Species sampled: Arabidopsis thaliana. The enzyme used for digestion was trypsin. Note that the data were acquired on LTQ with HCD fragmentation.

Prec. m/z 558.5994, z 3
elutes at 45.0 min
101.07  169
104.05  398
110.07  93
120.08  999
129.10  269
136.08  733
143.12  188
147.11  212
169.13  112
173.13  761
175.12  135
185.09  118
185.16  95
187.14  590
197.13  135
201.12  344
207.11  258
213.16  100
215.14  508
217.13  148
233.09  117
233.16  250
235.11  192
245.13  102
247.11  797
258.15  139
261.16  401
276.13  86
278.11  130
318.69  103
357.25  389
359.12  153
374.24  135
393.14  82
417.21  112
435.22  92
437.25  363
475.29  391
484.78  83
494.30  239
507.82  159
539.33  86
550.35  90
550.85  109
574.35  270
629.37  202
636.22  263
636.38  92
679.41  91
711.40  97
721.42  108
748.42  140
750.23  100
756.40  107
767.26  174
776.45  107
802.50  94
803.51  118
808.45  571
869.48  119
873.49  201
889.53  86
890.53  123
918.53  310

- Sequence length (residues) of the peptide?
  A total of 14 residues.

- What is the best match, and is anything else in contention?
  YNDENMVSFVTLNK 99%

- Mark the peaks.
  104.05 -> imm. M, 120.08 -> imm. F, 129.10 -> y1-18, 136.08 -> imm. Y, 147.11 -> y1, 261.16 -> y2, 278.11 -> b2, 359.12 -> int. NDE, 374.24 -> y3, 393.14 -> b3, 435.22 -> int. SFVT, 475.29 -> y4, 574.35 -> y5, 636.22 -> b5, 721.42 -> y6, 750.23 -> b6-17, 767.26 -> b6, 808.45 -> y7

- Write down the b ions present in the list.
  b2, b3, b5 and b6.

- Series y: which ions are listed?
  y1, y2, y3, y4, y5, y6 and y7.

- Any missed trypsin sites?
  There are none.

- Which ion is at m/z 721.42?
  mz=721.42; ion=y6; description=the last 6 residues (FVTLNK), charge 1+